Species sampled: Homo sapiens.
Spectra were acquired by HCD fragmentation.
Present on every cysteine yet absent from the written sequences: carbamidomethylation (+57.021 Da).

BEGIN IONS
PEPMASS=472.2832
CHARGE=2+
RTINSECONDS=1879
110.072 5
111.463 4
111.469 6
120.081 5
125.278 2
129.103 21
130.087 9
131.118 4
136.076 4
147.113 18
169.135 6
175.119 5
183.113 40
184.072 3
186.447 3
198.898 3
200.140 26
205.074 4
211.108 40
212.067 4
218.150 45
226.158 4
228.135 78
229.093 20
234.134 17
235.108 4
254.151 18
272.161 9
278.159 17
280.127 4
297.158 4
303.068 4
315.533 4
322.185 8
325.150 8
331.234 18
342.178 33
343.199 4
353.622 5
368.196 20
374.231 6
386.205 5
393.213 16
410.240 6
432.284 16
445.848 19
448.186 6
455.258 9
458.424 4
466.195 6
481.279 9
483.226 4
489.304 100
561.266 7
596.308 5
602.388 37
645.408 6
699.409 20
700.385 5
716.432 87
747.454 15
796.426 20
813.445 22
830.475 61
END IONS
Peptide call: INNLGTIAK
ID confidence: 99%
Intensity explained: 69%
Bond coverage: 8 of 8
Measured neutral mass: 942.552 Da
Order not fixed by the main ion series: none
What each peak is:
| m/z | ion |
|---|---|
| 147.113 | y1 |
| 218.150 | y2 |
| 331.234 | y3 |
| 432.284 | y4 |
| 489.304 | y5 |
| 602.388 | y6 |
| 716.432 | y7 |
| 830.475 | y8 |
| 228.135 | b2 |
| 342.178 | b3 |
| 455.258 | b4 |
| 129.103 | y1-H2O |
| 130.087 | y1-NH3 |
| 699.409 | y7-NH3 |
| 813.445 | y8-NH3 |
| 211.108 | b2-NH3 |
| 325.150 | b3-NH3 |
| 596.308 | b6-NH3 |
| 200.140 | a2 |
| 229.093 | int. NN |
| 254.151 | int. LGT-H2O |
| 272.161 | int. LGT |
| 343.199 | int. GTIA |
| 386.205 | int. NLGT |